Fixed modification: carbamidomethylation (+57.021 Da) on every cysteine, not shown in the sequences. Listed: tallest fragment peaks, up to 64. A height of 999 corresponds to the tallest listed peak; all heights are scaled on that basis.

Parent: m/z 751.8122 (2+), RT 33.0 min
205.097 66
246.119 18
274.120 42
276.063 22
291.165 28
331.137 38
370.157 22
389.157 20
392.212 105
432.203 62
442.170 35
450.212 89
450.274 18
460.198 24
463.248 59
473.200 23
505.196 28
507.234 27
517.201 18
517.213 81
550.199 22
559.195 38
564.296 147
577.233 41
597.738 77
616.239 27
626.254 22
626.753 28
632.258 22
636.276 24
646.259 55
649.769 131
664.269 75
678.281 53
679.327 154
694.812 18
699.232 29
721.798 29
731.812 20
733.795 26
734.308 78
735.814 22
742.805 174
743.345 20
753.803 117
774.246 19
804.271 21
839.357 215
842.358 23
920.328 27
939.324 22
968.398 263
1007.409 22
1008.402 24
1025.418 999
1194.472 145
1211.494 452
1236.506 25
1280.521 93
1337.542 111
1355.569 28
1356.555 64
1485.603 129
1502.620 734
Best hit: FGSWGECDTATGSK
Assignment confidence: 0.99
Modified residues: only the fixed ones | Theoretical neutral mass: 1501.6144 Da | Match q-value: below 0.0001 | Order taken from the database: G12-K14
Peak annotations: 1025.42 y10, 1502.62 precursor, 1211.49 y11, 968.40 y9, 839.36 y8, 742.81 precursor-18^2+, 679.33 y7, 564.30 y6, 649.77 y12^2+, 1337.54 y13-18, 392.21 y4, 1280.52 y12-18, 517.21 b5-18, 597.74 y11-17^2+, 664.27 b6, 205.10 b2, 463.25 y5, 646.26 b6-18, 678.28 y13^2+, 274.12 b3-18, 331.14 internal GSW, 291.17 y3, 460.20 b4-18, 636.28 a6, 1008.40 y10-17, 939.32 b8, 276.06 internal CD, 1007.41 y10-18

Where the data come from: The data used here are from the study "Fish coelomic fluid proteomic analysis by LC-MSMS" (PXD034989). Proteins were digested with trypsin. Mass spectrometer: timsTOF Pro.